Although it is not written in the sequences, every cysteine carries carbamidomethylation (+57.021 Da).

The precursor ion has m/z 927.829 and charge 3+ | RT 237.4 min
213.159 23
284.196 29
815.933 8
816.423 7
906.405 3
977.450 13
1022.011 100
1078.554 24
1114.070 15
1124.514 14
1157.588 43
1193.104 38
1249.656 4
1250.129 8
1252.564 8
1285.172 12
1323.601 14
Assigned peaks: y13(2+) 815.933 | y17(2+) 1022.011 | y18(2+) 1078.554 | y19(2+) 1114.070 | y20(2+) 1157.588 | y21(2+) 1193.104 | y22(2+) 1249.656 | y23(2+) 1285.172 | b2 213.159 | b3 284.196
Peptide call: VLALASALPAEDVQFYYQMGLIGRR, fairly confident, 90%
PTMs: none; Monoisotopic mass: 2780.4684 Da; Backbone bonds with an ion: 8 of 24; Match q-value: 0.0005; Source protein: DNA polymerase III subunit gamma/tau (dnaX, Q88F30); Residues: 312-336; Protein's organism: Pseudomonas putida

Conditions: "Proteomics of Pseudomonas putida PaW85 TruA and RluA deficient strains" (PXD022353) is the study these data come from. The sample was obtained from Pseudomonas putida KT2440. Conditions of this sample: strain: PaW85 (KT2440 isogenic); material: whole cells; genotype: rluA deletion; medium: M9 glucose + casamino acids; time: mid-log phase. Digestion of the proteins employed trypsin. Data were collected on LTQ Orbitrap XL.